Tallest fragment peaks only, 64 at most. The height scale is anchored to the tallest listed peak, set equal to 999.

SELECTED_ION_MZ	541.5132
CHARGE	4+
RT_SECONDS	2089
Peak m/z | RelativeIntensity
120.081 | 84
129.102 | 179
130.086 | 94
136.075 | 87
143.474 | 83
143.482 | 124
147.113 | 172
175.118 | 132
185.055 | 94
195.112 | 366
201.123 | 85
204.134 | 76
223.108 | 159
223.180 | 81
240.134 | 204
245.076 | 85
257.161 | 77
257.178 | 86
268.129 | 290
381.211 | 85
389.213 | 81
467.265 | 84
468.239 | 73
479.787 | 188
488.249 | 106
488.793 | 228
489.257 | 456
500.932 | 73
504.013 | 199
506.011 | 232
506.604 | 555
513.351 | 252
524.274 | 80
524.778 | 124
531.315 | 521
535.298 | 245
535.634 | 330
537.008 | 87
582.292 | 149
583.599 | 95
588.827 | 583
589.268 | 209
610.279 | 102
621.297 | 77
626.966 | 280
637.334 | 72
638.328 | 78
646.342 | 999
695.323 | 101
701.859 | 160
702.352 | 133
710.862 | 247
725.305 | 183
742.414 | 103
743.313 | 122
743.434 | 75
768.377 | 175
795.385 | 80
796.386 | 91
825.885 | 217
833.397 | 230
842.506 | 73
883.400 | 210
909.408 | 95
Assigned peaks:
147.11,y1+ +K
513.35,y4+ +PLR
257.18,y4++
531.32,y9++
588.83,y10++ +D
646.34,y11++ +D
710.86,y12++ +E
768.38,y13++ +D
825.89,y14++ +D
883.40,y15++ +D
589.27,y15+++
626.97,y16+++ +L
743.31,b6+
129.10,y1-H2O+
130.09,y1-NH3+
637.33,y11-H2O++
701.86,y12-H2O++
702.35,y12-NH3++
268.13,b2-NH3+
381.21,b3-NH3+
610.28,b5-H2O+
725.31,b6-H2O+
257.16,a2+
537.01,prec-H2O++++
245.08,DE internal
120.08,imm F
Interpretation: (cam)-QVLDDDEDDGFRSTPLRK (55%)
Measured neutral mass: 2162.024 Da

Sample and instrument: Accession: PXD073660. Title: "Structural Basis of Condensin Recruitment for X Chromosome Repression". Source species: Caenorhabditis elegans. Experimental condition: treatment: BS3 cross-linking; dose: 0.5 mM BS3; extract: in-gel trypsin digest of cross-linked bands. Protein digestion was performed with trypsin. Data acquired on Orbitrap Ascend.